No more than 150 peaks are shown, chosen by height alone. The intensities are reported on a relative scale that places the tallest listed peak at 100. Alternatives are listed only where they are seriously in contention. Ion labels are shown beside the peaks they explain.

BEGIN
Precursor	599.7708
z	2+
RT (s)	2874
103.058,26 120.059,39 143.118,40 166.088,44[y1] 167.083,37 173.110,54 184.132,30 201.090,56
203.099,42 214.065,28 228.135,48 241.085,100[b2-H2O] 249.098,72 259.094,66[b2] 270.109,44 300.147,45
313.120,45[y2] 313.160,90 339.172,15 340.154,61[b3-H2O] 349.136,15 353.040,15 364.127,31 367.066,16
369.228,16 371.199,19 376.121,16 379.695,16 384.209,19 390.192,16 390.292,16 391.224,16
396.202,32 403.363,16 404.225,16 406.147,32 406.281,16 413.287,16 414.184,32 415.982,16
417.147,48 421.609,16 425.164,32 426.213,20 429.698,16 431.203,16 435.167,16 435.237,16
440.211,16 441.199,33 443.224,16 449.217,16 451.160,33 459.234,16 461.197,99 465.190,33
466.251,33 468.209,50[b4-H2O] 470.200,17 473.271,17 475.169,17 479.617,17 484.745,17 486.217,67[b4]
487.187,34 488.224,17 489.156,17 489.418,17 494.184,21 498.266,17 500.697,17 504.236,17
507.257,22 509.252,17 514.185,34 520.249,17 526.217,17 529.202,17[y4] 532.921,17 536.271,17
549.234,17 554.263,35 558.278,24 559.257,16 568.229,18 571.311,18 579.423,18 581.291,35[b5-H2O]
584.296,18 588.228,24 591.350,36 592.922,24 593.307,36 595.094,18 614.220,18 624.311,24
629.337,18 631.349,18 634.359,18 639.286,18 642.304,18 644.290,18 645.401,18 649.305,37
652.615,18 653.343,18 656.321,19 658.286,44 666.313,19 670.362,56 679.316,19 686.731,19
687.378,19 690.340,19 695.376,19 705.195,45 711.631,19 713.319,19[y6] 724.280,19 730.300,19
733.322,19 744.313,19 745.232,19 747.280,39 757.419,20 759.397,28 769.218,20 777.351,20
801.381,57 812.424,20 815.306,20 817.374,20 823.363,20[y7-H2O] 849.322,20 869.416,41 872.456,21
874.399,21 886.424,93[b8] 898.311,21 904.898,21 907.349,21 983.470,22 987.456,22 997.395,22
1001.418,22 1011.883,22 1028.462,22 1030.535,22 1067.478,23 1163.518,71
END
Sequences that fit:
1. EEVQLADTM[+15.9949]F: strong, 90%
Precursor error: +3.9 ppm; Matched intensity: 15%; Backbone bonds with an ion: 5 of 9; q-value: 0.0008; From protein: Twinkle mtDNA helicase (TWNK, Q96RR1); Location: 171-180; Protein's organism: Homo sapiens; Residues whose order the peaks leave open: V3-Q4, L5-A6, D7-T8

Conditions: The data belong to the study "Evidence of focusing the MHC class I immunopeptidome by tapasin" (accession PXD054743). Organism of origin: Homo sapiens. The study asks whether the peptide-editing chaperone tapasin focuses the MHC class I peptide repertoire toward high-affinity ligands. MHC class I peptides were eluted from 721.220 cells engineered to express tapasin and one of three closely related allomorphs: HLA-B*44:02 (tapasin dependent), HLA-B*44:05 (tapasin independent) or HLA-B*44:05 W147A (tapasin dependent). The peptides of each line were fractionated into pools and analysed by mass spectrometry. Experimental condition: strain: LCL 721.220; material: B-lymphoblast cell line; genotype: HLA-B*44:05 with tapasin; extract: MHC class I immunoaffinity purified peptides, acid eluted; fraction: 4. The workflow contained no protease digestion step. For these measurements the instrument was TripleTOF 5600.